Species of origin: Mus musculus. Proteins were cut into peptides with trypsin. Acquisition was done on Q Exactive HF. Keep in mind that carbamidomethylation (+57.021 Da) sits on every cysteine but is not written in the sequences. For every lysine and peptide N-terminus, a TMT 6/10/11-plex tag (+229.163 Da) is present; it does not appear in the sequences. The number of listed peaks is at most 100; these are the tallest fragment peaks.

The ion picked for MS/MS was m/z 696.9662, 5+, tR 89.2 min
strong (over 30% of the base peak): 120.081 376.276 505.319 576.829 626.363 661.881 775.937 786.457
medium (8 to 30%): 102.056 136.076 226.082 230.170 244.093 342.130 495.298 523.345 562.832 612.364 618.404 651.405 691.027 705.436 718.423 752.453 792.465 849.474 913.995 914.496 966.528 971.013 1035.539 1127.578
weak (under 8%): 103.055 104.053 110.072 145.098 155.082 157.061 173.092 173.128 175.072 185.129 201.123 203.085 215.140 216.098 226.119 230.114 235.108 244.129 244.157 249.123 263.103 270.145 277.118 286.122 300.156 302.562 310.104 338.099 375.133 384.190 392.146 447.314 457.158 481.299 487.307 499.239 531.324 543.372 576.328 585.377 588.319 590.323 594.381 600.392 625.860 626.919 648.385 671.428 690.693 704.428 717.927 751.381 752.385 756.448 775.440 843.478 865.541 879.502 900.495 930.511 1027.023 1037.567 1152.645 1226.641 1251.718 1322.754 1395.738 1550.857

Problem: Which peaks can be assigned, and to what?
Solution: 775.94: b9^2; 505.32: y2; 661.88: b7^2; 376.28: y1; 120.08: F immonium; 626.36: b6^2; 576.83: b5^2; 718.42: b8^2; 230.17: whole tag; 618.40: y3; 914.50: b11^2 M+1; 495.30: b4^2; 705.44: y4; 971.01: b12^2; 914.00: b11^2; 244.09: internal EN; 102.06: E immonium; 136.08: Y immonium; 226.08: internal EN-H2O; 849.47: b10^2; 1127.58: b15-H2O^2; 792.47: y5; 1035.54: b13^2; 966.53: y7; 173.13: internal SL-CO; 104.05: M immonium; 487.31: y2-H2O; 226.12: internal ATA-H2O; 277.12: internal FE; 173.09: internal AT; 155.08: internal AT-H2O; 235.11: internal DF-CO; 879.50: y6; 775.44: y5-NH3; 145.10: internal AT-CO; 1037.57: y8; 300.16: internal ALD; 249.12: internal FE-CO; 1027.02: b13-NH3^2; 244.13: internal ATA; 157.06: internal SS-H2O; 1322.75: b7; 263.10: internal DF; 1251.72: b6; 216.10: internal EN-CO; 600.39: y3-H2O; 185.13: internal AL; 203.09: internal MA; 1550.86: b9; 201.12: internal SL; 175.07: internal SS; 230.11: internal AAS; 375.13: internal NEM; 244.16: y2-H2O^2; 1152.65: b5; 392.15: internal DFE

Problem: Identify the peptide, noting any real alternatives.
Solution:
#1 EKLCYVALDFENEMATAASSSSLEK (near certain)